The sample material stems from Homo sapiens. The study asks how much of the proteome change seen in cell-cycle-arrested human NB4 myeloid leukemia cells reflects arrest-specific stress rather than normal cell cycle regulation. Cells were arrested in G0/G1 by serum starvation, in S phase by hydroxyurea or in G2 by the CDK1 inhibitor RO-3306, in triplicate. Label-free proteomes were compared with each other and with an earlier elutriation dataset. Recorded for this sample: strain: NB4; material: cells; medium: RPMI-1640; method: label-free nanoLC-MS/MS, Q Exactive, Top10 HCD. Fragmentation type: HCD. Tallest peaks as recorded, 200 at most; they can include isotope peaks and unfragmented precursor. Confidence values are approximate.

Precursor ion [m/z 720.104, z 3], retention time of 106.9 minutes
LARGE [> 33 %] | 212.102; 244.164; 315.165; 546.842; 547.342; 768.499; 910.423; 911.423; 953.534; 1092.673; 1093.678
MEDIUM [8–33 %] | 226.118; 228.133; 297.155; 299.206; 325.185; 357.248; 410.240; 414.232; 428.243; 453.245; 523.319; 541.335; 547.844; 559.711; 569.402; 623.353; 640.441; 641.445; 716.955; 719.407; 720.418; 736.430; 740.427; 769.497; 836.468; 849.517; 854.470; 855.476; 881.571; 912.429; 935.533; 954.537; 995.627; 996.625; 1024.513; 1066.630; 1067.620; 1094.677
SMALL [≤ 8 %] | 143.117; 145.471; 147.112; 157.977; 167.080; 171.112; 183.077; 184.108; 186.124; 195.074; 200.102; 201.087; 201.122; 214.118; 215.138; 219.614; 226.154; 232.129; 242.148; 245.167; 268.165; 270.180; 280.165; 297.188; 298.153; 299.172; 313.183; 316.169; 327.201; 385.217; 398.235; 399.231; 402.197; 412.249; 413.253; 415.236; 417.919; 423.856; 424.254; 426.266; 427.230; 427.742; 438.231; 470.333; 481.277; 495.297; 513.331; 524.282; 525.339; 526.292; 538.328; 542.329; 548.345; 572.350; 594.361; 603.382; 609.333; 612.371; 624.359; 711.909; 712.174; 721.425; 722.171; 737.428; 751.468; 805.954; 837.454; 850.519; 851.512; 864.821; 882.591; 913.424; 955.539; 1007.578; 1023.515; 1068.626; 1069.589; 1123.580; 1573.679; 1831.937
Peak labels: y1+ +K (147.11), y2+ +P (244.16), y3+ +L (357.25), y4+ +L (470.33), y5+ +V (569.40), y6+ +A (640.44), y7+ +Q (768.50), y8+ +I (881.57), y9+ +N (995.63), y10+ +P (1092.67), y10++ (546.84), y11++ +L (603.38), b2+ +[Acetyl]-GK (228.13), b3+ +V (327.20), b4+ +T (428.24), b5+ +I (541.34), b6+ +A (612.37), b7+ +Q (740.43), b8++ +G (399.23), b9+ +G (854.47), b9++ (427.74), b10+ +V (953.53), b11+ +L (1066.63), y2-H2O+ (226.15), y7-NH3+ (751.47), y10-NH3++ (538.33), b4-H2O+ (410.24), b5-H2O+ (523.32), b6-H2O+ (594.36), b9-H2O+ (836.47), b9-NH3+ (837.45), b10-H2O+ (935.53), a3+ (299.21), internal AV-CO (143.12), internal AV (171.11), internal PN-CO (184.11), internal AQ (200.10), internal VT (201.12), internal PN (212.10), internal GGV (214.12), internal TI (215.14), internal IQ (242.15), internal GVL (270.18), internal QAV (299.17), internal LPN (325.19), internal TIAQ (414.23), internal VLPN (424.25), internal NIQA (427.23), internal PNIQ (453.25), internal PNIQA (524.28), internal PNIQAV (623.35), y2+ isotope (245.17), internal TIAQ isotope (415.24), y10++ isotope (547.34), y10++ 2nd isotope (547.84), y10++ 3rd isotope (548.35), internal PNIQAV isotope (624.36), y6+ isotope (641.45), y7+ isotope (769.50), b9+ isotope (855.48), b10+ isotope (954.54), b10+ 2nd isotope (955.54), y9+ isotope (996.63), y10+ isotope (1093.68), y10+ 2nd isotope (1094.68)
Peptide candidates:
1. [Acetyl]-GKVTIAQGGVLPNIQAVLLPK 99%
Elemental formula: C99H172N26O27 | Calculated monoisotopic mass: 2157.2885 Da | Explained intensity: 64% | Bond coverage: 19 of 20 | Precursor neutral mass: 2157.290 Da